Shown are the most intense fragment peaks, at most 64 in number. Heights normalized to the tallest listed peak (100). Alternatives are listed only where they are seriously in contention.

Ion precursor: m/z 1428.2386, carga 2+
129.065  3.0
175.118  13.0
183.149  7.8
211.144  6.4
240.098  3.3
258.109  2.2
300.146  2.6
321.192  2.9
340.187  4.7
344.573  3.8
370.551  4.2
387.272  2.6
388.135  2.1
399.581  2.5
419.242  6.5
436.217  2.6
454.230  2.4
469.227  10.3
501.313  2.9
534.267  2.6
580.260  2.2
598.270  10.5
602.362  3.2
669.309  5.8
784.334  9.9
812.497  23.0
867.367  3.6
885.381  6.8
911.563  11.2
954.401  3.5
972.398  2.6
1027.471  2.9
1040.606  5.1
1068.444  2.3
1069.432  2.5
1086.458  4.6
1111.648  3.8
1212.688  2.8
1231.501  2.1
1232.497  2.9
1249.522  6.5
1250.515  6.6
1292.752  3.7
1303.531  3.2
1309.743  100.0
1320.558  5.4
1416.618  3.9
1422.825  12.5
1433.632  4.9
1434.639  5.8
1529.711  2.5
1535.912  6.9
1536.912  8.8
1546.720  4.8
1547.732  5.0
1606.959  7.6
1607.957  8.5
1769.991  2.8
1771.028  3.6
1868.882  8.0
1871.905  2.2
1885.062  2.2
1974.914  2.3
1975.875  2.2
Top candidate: PLEEEADTSNYALIPTAEVPLTNLVR
ID confidence: 0.99
PTMs: none; Source protein: Serine--tRNA ligase (serS, P0A8L3); Precursor neutral mass: 2854.463 Da; Order taken from the database: P1-L2, S9-N10, P20-L21, L24-V25
Marked peaks: y1 +R (175.118), y3 +LV (387.272), y4 +N (501.313), y5 +T (602.362), y7 +PL (812.497), y8 +V (911.563), y9 +E (1040.606), y10 +A (1111.648), y11 +T (1212.688), y12 +P (1309.743), y13 +I (1422.825), y14 +L (1535.912), y15 +A (1606.959), y16 +Y (1769.991), b2 +PL (211.144), b3 +E (340.187), b4 +E (469.227), b5 +E (598.270), b6 +A (669.309), b7 +D (784.334), b8 +T (885.381), b10 +SN (1086.458), b11 +Y (1249.522), b12 +A (1320.558), b13 +L (1433.632), b14 +I (1546.720), b5-H2O (580.260), b8-H2O (867.367), b9-H2O (954.401), b10-H2O (1068.444), b10-NH3 (1069.432), b11-H2O (1231.501), b11-NH3 (1232.497), b12-NH3 (1303.531), b13-NH3 (1416.618), b14-NH3 (1529.711), a2 (183.149), internal EEE (388.135), b11 isotope (1250.515), b13 isotope (1434.639), y14 isotope (1536.912), b14 isotope (1547.732), y15 isotope (1607.957)

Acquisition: A multicistronic plasmid carrying several genes relevant to a synthetic cell, forming a partial minimal genome, was expressed in the recombinant PURE cell-free system. PURE reactions (37 °C, 16 h) digested overnight with trypsin in ammonium bicarbonate; nano-LC C18 (50 cm, 105 min gradient) on Q Exactive Plus, data-dependent top-10 HCD. The sample: material: cell-free expression reaction (PURE system); time: 16 h at 37 °C; extract: tryptic digest. Protease for the digest: trypsin.